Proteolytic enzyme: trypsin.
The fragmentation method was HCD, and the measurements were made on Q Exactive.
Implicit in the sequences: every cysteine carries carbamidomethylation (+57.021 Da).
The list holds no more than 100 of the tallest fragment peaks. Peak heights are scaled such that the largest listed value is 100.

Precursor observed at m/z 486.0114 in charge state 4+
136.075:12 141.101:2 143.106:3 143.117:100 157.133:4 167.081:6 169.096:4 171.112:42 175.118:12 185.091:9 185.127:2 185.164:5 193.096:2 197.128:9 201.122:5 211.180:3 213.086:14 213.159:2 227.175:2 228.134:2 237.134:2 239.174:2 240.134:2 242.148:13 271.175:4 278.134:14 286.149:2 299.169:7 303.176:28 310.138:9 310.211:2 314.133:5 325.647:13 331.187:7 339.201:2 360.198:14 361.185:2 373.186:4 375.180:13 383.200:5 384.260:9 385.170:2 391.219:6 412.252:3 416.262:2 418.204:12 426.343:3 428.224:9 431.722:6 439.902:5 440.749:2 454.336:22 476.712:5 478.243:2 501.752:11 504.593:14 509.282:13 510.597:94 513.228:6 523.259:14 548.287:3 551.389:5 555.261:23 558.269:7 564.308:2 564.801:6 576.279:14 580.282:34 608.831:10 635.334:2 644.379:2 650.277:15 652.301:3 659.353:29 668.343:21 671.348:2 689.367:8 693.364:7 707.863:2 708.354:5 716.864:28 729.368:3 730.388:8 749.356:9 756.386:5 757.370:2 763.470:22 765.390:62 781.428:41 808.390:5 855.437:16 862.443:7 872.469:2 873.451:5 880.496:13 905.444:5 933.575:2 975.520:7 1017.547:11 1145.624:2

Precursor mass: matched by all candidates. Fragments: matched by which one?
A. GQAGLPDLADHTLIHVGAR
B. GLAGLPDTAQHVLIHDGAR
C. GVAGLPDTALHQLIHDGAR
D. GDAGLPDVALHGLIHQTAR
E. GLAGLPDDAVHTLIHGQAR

Choice B, GLAGLPDTAQHVLIHDGAR. b and y ions with a match: 2 for A, 24 for B, 9 for C, 3 for D and 12 for E.

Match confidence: 0.99
Interpreted peaks: 175.118 [y1]; 303.176 [y3]; 418.204 [y4]; 555.261 [y5]; 278.134 [y5++]; 668.343 [y6]; 781.428 [y7]; 391.219 [y7++]; 880.496 [y8]; 440.749 [y8++]; 1017.547 [y9]; 509.282 [y9++]; 608.831 [y11++]; 659.353 [y12++]; 439.902 [y12+++]; 716.864 [y13++]; 478.243 [y13+++]; 765.390 [y14++]; 510.597 [y14+++]; 548.287 [y15+++]; 171.112 [b2]; 242.148 [b3]; 299.169 [b4]; 412.252 [b5]; 286.149 [y3-NH3]; 564.308 [y10-H2O++]; 564.801 [y10-NH3++]; 707.863 [y13-H2O++]; 708.354 [y13-NH3++]; 756.386 [y14-H2O++]; 143.117 [a2]; 271.175 [a4]; 384.260 [a5]; 157.133 [LA-CO internal]; 185.091 [PD-CO internal]; 185.127 [LA internal]; 185.164 [VL-CO internal]; 213.086 [PD internal]; 213.159 [VL internal]; 227.175 [LI internal]; 237.134 [HV internal]; 314.133 [PDT internal]; 339.201 [AGLP internal]; 385.170 [PDTA internal]; 513.228 [PDTAQ internal]